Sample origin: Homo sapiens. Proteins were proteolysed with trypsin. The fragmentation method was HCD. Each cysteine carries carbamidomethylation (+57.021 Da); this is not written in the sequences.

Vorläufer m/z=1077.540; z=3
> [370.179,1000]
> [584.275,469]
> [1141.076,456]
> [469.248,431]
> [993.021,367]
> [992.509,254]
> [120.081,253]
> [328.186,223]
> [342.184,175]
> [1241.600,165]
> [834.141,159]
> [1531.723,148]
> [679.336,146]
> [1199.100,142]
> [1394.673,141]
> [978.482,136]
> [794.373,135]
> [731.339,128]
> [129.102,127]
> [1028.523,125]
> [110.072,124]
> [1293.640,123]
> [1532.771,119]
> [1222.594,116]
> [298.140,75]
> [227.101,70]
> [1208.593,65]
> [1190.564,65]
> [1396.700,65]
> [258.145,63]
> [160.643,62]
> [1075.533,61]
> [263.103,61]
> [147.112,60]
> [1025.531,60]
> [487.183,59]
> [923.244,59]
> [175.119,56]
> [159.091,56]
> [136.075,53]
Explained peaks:
y1 +K 147.112
y5 679.336
y6 +D 794.373
y8 +AL 978.482
y10 +ML 1222.594
y11 +A 1293.640
y12 +T 1394.673
y13 +H 1531.723
y17^2+ 992.509
y20^2+ +PEA 1141.076
y22^2+ +SN 1241.600
y1-18 129.102
y2-18 258.145
int PEA 298.140
int IVD 328.186
imm(H) 110.072
imm(F) 120.081
Candidates:
#1 CLIVDFSNPEAPLEIHTAMLALDQFQEK with an M+1 precursor, 90%
Formula: C144H225N35O45S2 | Calculated monoisotopic mass: 3228.5835 Da | Backbone bonds with an ion: 11 of 27 | Taxon: Homo sapiens | Precursor neutral mass: 3229.598 Da (M+1 peak)